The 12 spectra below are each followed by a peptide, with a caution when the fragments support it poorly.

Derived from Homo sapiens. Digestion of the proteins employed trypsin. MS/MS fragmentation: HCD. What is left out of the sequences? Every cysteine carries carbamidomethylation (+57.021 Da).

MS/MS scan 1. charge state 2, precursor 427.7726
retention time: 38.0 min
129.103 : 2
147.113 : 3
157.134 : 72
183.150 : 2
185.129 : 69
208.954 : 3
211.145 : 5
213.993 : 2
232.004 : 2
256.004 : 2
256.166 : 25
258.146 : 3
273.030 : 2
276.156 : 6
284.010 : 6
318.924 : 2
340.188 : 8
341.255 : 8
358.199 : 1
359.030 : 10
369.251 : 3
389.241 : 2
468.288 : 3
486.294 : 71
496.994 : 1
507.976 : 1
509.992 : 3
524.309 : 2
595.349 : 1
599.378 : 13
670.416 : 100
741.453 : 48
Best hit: LAAIPLQ(+0.98)K
How sure: confident
Formula: C40H71N9O11
Explained intensity: 91%
Taxon: Homo sapiens
Precursor neutral mass: 853.531 Da
Peak identities: y1 (147.113), y2 (276.156), y3 (389.241), y4 (486.294), y5 (599.378), y6 (670.416), y7 (741.453), b2 (185.129), b3 (256.166), b4 (369.251), y1-18 (129.103), y2-18 (258.146), a2 (157.134), a4 (341.255), internal-IP-28 (183.150), internal-IP (211.145), internal-PLQ(+0.98) (340.188)

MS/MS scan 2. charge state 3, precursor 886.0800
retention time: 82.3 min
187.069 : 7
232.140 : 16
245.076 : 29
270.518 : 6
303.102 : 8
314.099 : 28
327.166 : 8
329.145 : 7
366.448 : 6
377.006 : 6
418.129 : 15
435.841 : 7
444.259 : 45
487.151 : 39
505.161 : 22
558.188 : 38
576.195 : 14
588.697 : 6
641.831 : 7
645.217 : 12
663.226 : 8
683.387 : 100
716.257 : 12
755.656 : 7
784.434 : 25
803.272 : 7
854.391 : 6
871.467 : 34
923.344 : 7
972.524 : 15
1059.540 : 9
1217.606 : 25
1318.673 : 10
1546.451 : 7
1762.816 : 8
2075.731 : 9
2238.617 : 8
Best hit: (+43.01)-M(+15.99)EDSASASLSSAAATGTSTSTPAAPTAR
How sure: probable
Formula: C104H174N32O47S
Explained intensity: 47%
Taxon: Homo sapiens
Precursor neutral mass: 2655.218 Da
Peak identities: y4 (444.259), y7 (683.387), y8 (784.434), y9 (871.467), y10 (972.524), y11 (1059.540), y13 (1217.606), y14 (1318.673), internal-ED (245.076)

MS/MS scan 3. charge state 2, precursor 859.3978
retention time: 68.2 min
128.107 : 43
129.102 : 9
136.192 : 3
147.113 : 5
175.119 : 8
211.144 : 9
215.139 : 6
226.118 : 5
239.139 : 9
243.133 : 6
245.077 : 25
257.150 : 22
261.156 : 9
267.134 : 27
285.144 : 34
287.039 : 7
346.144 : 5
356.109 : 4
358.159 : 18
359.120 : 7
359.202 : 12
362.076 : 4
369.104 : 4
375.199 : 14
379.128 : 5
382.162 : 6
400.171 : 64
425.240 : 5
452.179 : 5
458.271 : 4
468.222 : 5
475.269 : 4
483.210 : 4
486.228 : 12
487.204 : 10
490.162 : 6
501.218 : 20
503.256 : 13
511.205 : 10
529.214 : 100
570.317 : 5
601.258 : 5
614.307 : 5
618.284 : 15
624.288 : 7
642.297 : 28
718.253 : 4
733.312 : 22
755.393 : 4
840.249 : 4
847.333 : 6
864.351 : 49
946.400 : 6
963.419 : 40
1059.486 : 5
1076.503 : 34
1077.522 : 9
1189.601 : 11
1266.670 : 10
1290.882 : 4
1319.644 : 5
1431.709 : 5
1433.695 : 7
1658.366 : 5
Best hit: (+42.01)-LEDEILVMDDQNNK
How sure: confident
Formula: C71H116N18O29S
Explained intensity: 80%
Taxon: Homo sapiens
Precursor neutral mass: 1716.781 Da
Peak identities: y1 (147.113), y2 (261.156), y3 (375.199), y4 (503.256), y5 (618.284), y6 (733.312), y7 (864.351), y8 (963.419), y9 (1076.503), b2 (285.144), b3 (400.171), b4 (529.214), b5 (642.297), y1-18 (129.102), y4-17 (486.228), y5-17 (601.258), y8-17 (946.400), y9-17 (1059.486), b2-18 (267.134), b3-18 (382.162), b4-18 (511.205), b5-18 (624.288), a1 (128.107), a2 (257.150), a4 (501.218), a5 (614.307), internal-EI-28 (215.139), internal-EI (243.133), internal-ED (245.077), internal-VMD (346.144), internal-DEI (358.159), internal-DDQ (359.120), internal-EDEI (487.204), internal-MDDQ (490.162)

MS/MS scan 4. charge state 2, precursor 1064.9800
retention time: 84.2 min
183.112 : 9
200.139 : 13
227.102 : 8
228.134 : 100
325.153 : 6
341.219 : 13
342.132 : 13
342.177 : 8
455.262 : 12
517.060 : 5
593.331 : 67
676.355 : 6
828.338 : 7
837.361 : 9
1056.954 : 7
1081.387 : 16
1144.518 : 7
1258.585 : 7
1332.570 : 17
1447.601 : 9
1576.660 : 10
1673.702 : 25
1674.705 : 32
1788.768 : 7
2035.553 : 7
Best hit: LNINPEDGMADYSDPSYVK as its M+1 isotope
How sure: probable
Formula: C92H138N22O34S
Explained intensity: 81%
Taxon: Homo sapiens
Precursor neutral mass: 2127.945 Da (M+1 peak)
Peak identities: y5 (593.331), y10 (1144.518), y12 (1332.570), y13 (1447.601), y14 (1576.660), y15 (1673.702), y15^2 (837.361), b2 (228.134), b3 (341.219), b4 (455.262), a2 (200.139), internal-PE (227.102), internal-PED (342.132), internal-NIN (342.177), y15 iso1 (1674.705)

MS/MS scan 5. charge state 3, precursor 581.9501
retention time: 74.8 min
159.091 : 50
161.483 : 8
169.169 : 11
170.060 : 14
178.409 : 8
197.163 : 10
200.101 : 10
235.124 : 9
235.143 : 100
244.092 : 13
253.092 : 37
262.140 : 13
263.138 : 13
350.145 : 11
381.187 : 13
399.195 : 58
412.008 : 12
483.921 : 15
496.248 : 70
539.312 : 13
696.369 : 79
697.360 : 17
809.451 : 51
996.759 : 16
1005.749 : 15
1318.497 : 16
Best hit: VYWDN(+0.98)GAQIISPHDK
How sure: likely
Also possible: VYWDNGAQ(+0.98)IISPHDK [unlikely]
Taxon: Homo sapiens
Precursor neutral mass: 1742.828 Da
Peak identities, taking the likeliest candidate: y2 (262.140), y3 (399.195), y3^2 (200.101), y4 (496.248), y6 (696.369), y7 (809.451), b2 (263.138), y3-18 (381.187), a2 (235.143), internal-N(+0.98)GA (244.092), internal-HD (253.092), internal-PHD (350.145), W immonium (159.091)

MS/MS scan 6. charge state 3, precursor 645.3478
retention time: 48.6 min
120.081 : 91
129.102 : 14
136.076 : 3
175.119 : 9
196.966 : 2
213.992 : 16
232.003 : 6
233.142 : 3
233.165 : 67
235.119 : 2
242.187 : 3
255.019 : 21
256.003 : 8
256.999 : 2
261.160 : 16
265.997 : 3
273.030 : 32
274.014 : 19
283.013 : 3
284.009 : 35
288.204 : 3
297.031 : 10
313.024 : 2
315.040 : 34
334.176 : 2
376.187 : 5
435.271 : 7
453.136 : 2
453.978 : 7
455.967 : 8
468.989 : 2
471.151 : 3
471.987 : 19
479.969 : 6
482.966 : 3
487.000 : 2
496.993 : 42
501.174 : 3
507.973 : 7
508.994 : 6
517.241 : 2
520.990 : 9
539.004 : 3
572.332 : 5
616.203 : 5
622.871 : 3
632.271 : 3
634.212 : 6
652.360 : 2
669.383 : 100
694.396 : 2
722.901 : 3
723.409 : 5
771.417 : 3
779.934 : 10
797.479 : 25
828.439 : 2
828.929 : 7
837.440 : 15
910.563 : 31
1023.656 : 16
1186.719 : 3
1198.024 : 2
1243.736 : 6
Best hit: FLDNGGSGYILKPHFLR
How sure: confident
Formula: C91H136N24O23
Explained intensity: 55%
Taxon: Homo sapiens
Precursor neutral mass: 1933.022 Da
Peak identities: y1 (175.119), y2 (288.204), y3 (435.271), y4 (572.332), y5 (669.383), y6 (797.479), y7 (910.563), y8 (1023.656), y9 (1186.719), y10 (1243.736), y12^2 (694.396), y13^2 (722.901), y14^2 (779.934), y15^2 (837.440), b2 (261.160), b3 (376.187), y5-17 (652.360), y14-17^2 (771.417), y15-18^2 (828.439), y15-17^2 (828.929), a2 (233.165), internal-PH (235.119), internal-LK (242.187), internal-GYI (334.176), F immonium (120.081), Y immonium (136.076)

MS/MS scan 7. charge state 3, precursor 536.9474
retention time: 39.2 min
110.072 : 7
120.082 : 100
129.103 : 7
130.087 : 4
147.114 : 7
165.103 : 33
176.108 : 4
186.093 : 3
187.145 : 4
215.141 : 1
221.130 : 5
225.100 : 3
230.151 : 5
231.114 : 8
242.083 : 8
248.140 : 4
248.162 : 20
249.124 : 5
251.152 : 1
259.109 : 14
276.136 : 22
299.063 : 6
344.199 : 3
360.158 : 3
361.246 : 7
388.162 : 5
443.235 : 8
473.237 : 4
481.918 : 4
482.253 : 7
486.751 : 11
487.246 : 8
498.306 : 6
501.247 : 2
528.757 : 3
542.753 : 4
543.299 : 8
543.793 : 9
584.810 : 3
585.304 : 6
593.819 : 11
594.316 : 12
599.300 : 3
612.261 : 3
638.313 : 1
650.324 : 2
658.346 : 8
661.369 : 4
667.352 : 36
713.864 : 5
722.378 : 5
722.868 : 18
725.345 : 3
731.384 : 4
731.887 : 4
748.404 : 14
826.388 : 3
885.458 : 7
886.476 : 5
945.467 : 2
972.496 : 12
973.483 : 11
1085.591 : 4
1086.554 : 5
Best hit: FQFTLSHSYHITK
How sure: confident
Formula: C76H109N19O20
Explained intensity: 70%
Taxon: Homo sapiens
Precursor neutral mass: 1607.820 Da
Peak identities: y1 (147.114), y2 (248.162), y3 (361.246), y4 (498.306), y5 (661.369), y6 (748.404), y7 (885.458), y7^2 (443.235), y8 (972.496), y8^2 (486.751), y9^2 (543.299), y10^2 (593.819), y11^2 (667.352), y12^2 (731.384), b2 (276.136), y1-18 (129.103), y1-17 (130.087), y2-18 (230.151), y10-18^2 (584.810), y10-17^2 (585.304), y11-18^2 (658.346), y12-18^2 (722.378), b2-17 (259.109), a2 (248.140), internal-TL-28 (187.145), internal-TL (215.141), internal-FT-28 (221.130), internal-SH (225.100), internal-FT-18 (231.114), internal-FT (249.124), internal-HI (251.152), internal-HSY (388.162), internal-SYHI (501.247), H immonium (110.072), F immonium (120.082), y10^2 iso1 (594.316), y12^2 iso1 (731.887)

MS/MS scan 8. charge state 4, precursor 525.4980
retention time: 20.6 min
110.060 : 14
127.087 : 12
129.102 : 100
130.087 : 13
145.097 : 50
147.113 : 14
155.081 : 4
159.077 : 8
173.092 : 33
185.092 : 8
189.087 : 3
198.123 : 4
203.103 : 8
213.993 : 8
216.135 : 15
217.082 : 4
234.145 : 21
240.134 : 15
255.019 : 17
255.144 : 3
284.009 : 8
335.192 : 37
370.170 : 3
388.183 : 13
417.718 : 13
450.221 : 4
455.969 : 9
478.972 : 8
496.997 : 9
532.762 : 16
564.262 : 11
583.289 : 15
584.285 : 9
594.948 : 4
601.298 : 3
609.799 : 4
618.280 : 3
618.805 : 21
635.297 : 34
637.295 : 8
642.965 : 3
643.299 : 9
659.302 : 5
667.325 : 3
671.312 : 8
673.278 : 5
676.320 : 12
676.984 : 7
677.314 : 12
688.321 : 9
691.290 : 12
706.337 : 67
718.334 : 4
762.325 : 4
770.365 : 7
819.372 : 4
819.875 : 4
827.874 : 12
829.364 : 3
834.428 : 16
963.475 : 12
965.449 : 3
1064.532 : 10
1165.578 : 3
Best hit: ATGSKDSTDATTEKAANDTSK
How sure: confident
Formula: C82H139N25O39
Explained intensity: 76%
Taxon: Homo sapiens
Precursor neutral mass: 2097.963 Da
Peak identities: y1 (147.113), y2 (234.145), y3 (335.192), y4 (450.221), y5 (564.262), y6 (635.297), y7 (706.337), y8 (834.428), y8^2 (417.718), y9 (963.475), y10 (1064.532), y10^2 (532.762), y11 (1165.578), y11^2 (583.289), y12^2 (618.805), y13^2 (676.320), y15^2 (770.365), y16^2 (827.874), y17^3 (594.948), y19^3 (642.965), b2 (173.092), y1-18 (129.102), y1-17 (130.087), y2-18 (216.135), y6-17 (618.280), y7-18 (688.321), y12-18^2 (609.799), y13-18^2 (667.325), y14-17^2 (718.334), y16-17^2 (819.372), b2-18 (155.081), a2 (145.097), internal-TG (159.077), internal-TT-18 (185.092), internal-ST (189.087), internal-TT (203.103), internal-TD (217.082), internal-GSKD (388.183), y16-17^2 iso1 (819.875)

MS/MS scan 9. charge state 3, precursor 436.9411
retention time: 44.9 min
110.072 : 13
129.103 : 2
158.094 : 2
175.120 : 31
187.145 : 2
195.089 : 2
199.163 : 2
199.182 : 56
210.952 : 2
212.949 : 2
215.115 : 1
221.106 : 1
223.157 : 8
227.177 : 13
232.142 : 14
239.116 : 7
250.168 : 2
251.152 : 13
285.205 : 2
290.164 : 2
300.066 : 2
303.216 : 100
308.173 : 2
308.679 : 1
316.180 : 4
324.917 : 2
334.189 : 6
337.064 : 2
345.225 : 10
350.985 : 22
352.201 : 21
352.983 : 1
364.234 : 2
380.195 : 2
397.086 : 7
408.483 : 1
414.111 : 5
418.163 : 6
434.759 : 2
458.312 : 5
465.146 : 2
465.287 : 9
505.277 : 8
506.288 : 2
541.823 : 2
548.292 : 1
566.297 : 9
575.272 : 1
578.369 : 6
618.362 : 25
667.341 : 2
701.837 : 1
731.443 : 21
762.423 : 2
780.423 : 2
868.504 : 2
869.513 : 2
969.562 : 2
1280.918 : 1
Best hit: IILTHLLSDKR
How sure: confident
Formula: C59H105N17O16
Explained intensity: 73%
Taxon: Homo sapiens
Precursor neutral mass: 1307.801 Da
Peak identities: y1 (175.120), y2 (303.216), y4 (505.277), y5 (618.362), y6 (731.443), y7 (868.504), y7^2 (434.759), y8 (969.562), y9^2 (541.823), b2 (227.177), b5 (578.369), y1-17 (158.094), y2-18 (285.205), a2 (199.182), internal-TH-18 (221.106), internal-HL-28 (223.157), internal-TH (239.116), internal-HL (251.152), internal-LTH-18 (334.189), internal-LTH (352.201), internal-HLL (364.234), internal-ILTH (465.287), H immonium (110.072)

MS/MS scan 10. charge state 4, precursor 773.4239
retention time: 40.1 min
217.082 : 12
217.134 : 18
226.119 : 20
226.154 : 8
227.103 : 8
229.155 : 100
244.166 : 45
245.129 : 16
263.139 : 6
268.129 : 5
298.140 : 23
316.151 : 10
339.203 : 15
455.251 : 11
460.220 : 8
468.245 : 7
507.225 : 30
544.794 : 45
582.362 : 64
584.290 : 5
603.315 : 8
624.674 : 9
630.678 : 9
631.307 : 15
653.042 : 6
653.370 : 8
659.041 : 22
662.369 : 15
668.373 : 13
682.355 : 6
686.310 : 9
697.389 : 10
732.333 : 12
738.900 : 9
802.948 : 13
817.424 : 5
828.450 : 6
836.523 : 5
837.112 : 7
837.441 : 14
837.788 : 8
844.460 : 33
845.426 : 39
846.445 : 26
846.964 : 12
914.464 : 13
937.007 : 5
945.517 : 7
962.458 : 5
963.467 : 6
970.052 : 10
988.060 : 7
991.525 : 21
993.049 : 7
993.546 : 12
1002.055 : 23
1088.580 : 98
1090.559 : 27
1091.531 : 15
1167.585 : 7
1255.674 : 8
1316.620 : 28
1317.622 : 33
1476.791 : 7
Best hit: DTVYTKGRVM(+15.99)PVLKSPTIPFFDPQIPK
How sure: confident
Formula: C144H228N34O39S
Explained intensity: 57%
Taxon: Homo sapiens
Precursor neutral mass: 3089.666 Da
Peak identities: y2 (244.166), y5 (582.362), y6 (697.389), y7 (844.460), y8 (991.525), y9 (1088.580), y9^2 (544.794), b2 (217.082), b3 (316.151), b10 (1167.585), b10^2 (584.290), b12^2 (682.355), b13 (1476.791), b13^2 (738.900), b14^2 (802.948), b17^2 (945.517), b17^3 (630.678), b18^2 (1002.055), b18^3 (668.373), b22^3 (837.112), y2-18 (226.154), b3-18 (298.140), b17-17^2 (937.007), b18-18^2 (993.049), b18-17^2 (993.546), internal-PF-28 (217.134), internal-PQ (226.119), internal-PF (245.129), internal-VY (263.139), internal-PQI (339.203), internal-PFFD (507.225), internal-PFFDPQ (732.333), b22^3 iso1 (837.441)

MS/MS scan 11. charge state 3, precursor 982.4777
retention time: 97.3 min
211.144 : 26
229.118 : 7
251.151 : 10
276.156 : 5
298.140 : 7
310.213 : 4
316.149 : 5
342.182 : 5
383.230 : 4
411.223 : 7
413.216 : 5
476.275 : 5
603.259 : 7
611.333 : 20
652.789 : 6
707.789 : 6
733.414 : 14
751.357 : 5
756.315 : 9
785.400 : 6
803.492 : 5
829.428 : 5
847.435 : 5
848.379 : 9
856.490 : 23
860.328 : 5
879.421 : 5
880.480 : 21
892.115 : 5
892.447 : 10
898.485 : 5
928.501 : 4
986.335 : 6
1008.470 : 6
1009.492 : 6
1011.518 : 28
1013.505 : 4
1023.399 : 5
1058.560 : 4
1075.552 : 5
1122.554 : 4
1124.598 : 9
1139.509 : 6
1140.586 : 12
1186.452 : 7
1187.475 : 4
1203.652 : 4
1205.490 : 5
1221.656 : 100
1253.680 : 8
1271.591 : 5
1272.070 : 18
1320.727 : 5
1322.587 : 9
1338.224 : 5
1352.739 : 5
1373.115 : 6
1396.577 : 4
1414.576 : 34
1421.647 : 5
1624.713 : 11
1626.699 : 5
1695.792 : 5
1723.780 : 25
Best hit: DISILQCHGDCDPLVPLMFGSLTVEK as its M+1 isotope
How sure: probable
Formula: C128H206N32O41S3
Explained intensity: 59%
Taxon: Homo sapiens
Precursor neutral mass: 2944.411 Da (M+1 peak)
Peak identities: y2 (276.156), y4 (476.275), y7 (733.414), y8 (880.480), y9 (1011.518), y10 (1124.598), y11 (1221.656), y11^2 (611.333), y12 (1320.727), b2 (229.118), b3 (316.149), b10 (1139.509), b12 (1414.576), b12^2 (707.789), b13^2 (756.315), b14 (1624.713), b15 (1723.780), y11-18 (1203.652), b3-18 (298.140), b4-18 (411.223), b12-18 (1396.577), a15 (1695.792), internal-PL (211.144), internal-PLV (310.213), internal-PLM (342.182)

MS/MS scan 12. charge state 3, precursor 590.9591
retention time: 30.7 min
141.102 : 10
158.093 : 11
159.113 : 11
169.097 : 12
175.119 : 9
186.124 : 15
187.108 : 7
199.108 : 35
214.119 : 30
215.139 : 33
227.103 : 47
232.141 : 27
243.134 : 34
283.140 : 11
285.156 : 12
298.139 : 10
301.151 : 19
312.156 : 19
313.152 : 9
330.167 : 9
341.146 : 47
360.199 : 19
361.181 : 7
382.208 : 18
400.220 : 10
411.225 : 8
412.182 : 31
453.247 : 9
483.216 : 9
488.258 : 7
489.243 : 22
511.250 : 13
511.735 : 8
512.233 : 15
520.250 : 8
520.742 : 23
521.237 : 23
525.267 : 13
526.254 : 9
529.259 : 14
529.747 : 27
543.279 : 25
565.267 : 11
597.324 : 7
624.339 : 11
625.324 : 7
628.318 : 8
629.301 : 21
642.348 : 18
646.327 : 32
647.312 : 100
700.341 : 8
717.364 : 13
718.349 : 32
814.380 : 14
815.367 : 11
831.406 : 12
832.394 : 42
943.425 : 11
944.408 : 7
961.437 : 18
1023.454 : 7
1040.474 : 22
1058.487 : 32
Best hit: IESVNVAPENAGTQ(+0.98)QGR
How sure: possible
Also possible: IESVNVAPEN(+0.98)AGTQQGR [unlikely]; IESVNVAPENAGTQQ(+0.98)GR [unlikely]
Taxon: Homo sapiens
Precursor neutral mass: 1769.855 Da
Peak identities, taking the likeliest candidate: y1 (175.119), y2 (232.141), y3 (360.199), y4 (489.243), y6 (647.312), y7 (718.349), y8 (832.394), y9 (961.437), y10 (1058.487), y10^2 (529.747), y11^2 (565.267), b2 (243.134), b3 (330.167), b5 (543.279), b6 (642.348), y1-17 (158.093), y6-18 (629.301), y7-18 (700.341), y8-18 (814.380), y8-17 (815.367), y9-18 (943.425), y9-17 (944.408), y10-18 (1040.474), y10-18^2 (520.742), y10-17^2 (521.237), b3-18 (312.156), b4-18 (411.225), b5-18 (525.267), b5-17 (526.254), b6-18 (624.339), b6-17 (625.324), a2 (215.139), internal-AP-28 (141.102), internal-SV-28 (159.113), internal-AP (169.097), internal-VN-28 (186.124), internal-SV (187.108), internal-PE-28 (199.108), internal-VN (214.119), internal-PE (227.103), internal-SVN-18 (283.140), internal-NVA (285.156), internal-APE (298.139), internal-SVN (301.151), internal-PEN (341.146), internal-NVAP (382.208), internal-SVNV (400.220), internal-APEN (412.182)